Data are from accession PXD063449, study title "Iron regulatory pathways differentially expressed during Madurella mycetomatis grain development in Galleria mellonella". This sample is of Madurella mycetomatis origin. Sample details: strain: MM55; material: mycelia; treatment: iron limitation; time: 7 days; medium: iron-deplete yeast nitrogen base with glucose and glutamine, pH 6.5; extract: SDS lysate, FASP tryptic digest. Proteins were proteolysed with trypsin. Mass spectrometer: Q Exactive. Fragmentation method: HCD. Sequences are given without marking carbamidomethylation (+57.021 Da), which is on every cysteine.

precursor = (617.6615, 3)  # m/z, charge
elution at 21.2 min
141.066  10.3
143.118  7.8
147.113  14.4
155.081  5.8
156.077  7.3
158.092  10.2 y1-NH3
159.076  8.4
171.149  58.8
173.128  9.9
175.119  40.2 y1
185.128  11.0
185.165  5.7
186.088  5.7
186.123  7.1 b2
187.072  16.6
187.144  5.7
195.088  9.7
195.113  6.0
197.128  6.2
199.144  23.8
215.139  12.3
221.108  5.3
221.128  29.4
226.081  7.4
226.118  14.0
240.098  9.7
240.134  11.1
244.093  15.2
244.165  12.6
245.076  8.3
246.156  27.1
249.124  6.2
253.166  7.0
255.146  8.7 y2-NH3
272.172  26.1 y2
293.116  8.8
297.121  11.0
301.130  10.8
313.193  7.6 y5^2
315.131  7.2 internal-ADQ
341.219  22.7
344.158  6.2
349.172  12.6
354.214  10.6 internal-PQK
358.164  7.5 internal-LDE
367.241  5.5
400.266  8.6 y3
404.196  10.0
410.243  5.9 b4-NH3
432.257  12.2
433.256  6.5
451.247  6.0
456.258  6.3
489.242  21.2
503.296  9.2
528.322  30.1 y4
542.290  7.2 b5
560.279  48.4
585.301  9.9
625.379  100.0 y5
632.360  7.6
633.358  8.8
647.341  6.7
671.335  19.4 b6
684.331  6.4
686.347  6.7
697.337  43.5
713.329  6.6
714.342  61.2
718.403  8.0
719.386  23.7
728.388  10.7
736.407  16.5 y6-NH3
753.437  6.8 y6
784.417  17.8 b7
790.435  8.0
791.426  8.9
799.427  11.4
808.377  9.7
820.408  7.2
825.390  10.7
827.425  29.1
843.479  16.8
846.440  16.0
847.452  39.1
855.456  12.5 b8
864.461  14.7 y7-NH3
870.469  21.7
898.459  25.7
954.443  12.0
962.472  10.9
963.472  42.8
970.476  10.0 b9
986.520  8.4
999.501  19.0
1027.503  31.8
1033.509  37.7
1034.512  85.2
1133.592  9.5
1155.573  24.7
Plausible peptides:
#1 KGQLDELADQQPQKPR: 99%
Modifications: none; Monoisotopic mass: 1849.9646 Da; Precursor mass error: -1.1 ppm; Intensity explained: 23%; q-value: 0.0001; From protein: Morphogenesis-related protein MSB1 (MMYC01_202312, A0A175WDZ7); Taxon: Madurella mycetomatis